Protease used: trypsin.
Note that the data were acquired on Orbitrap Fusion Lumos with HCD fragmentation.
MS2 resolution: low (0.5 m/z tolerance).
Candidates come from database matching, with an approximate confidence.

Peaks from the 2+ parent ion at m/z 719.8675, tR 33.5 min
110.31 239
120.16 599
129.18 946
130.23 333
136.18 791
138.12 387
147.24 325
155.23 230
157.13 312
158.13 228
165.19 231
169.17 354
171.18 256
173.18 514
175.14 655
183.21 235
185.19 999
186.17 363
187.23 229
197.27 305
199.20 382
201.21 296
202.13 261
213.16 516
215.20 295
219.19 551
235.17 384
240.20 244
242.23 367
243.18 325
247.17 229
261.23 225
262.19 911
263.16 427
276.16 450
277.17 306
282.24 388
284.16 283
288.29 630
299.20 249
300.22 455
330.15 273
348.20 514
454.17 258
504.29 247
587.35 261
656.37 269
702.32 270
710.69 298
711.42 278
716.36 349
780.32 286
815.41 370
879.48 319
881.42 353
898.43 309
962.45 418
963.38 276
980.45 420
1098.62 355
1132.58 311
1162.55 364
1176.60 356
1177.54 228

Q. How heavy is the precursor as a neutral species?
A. Mass (neutral) 1437.720 Da, computed as (m/z − 1.00728) × 2.

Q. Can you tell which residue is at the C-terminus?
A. That is arginine (R).

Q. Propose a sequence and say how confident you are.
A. IVSIM[Oxidation]VEM[Oxidation]VETR
Probability: 0.99

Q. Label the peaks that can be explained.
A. 175.14: y1+, 276.16: y2+, 504.29: y4+, 780.32: y6+, 879.48: y7+, 213.16: b2+, 300.22: b3+, 157.13: y1-H2O+, 282.24: b3-H2O+, 185.19: a2+, 710.69: prec-H2O++

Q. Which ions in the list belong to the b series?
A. b2 and b3.

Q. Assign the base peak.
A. That's a2+ at m/z 185.19, in other words the first 2 residues (IV), charge 1+, minus CO.

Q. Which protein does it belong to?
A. Inner membrane protein YqjE (yqjE, P64586), residues 21 to 32.

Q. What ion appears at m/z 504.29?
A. m/z 504.29 is assigned as y4+, that is, the last 4 residues (VETR), charge 1+.